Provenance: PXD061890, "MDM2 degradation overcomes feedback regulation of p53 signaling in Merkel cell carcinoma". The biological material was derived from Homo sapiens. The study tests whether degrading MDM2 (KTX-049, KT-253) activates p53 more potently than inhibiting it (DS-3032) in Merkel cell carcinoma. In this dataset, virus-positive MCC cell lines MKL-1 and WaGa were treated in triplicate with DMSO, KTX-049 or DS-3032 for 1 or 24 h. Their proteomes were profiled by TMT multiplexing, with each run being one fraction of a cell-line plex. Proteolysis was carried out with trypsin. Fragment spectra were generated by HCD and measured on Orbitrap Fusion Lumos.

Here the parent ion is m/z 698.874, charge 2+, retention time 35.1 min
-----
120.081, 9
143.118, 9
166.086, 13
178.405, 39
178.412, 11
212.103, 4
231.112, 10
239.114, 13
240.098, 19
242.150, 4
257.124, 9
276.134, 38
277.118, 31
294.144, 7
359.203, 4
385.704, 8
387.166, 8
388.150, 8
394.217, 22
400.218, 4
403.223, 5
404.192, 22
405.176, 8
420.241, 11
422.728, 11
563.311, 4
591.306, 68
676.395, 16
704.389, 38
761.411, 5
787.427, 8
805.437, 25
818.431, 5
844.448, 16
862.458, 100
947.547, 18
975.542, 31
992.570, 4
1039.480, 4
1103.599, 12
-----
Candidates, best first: {"(tmtpro)-DGNITGIQQF": "confident, 99%"}
Mods: a TMTpro tag on the N-terminus; Elemental formula: C55[13C]7H98N14[15N]2O20; Backbone bonds with an ion: 8 of 9; Taxon: Homo sapiens; Cleavage: one end was not made by the enzyme; Order taken from the database: G2-N3
Assignments:
-----
120.081, 9 imm(F)
143.118, 9 none
166.086, 13 y1
178.405, 39 none
178.412, 11 none
212.103, 4 none
231.112, 10 none
239.114, 13 none
240.098, 19 none
242.150, 4 internal IQ
257.124, 9 internal QQ
276.134, 38 y2-H2O
277.118, 31 y2-NH3
294.144, 7 y2
359.203, 4 none
385.704, 8 none
387.166, 8 none
388.150, 8 none
394.217, 22 none
400.218, 4 internal TGIQ
403.223, 5 none
404.192, 22 y3-H2O
405.176, 8 y3-NH3
420.241, 11 b1
422.728, 11 none
563.311, 4 a3
591.306, 68 b3
676.395, 16 a4
704.389, 38 b4
761.411, 5 none
787.427, 8 b5-H2O
805.437, 25 b5
818.431, 5 none
844.448, 16 b6-H2O
862.458, 100 b6
947.547, 18 a7
975.542, 31 b7
992.570, 4 none
1039.480, 4 none
1103.599, 12 b8
-----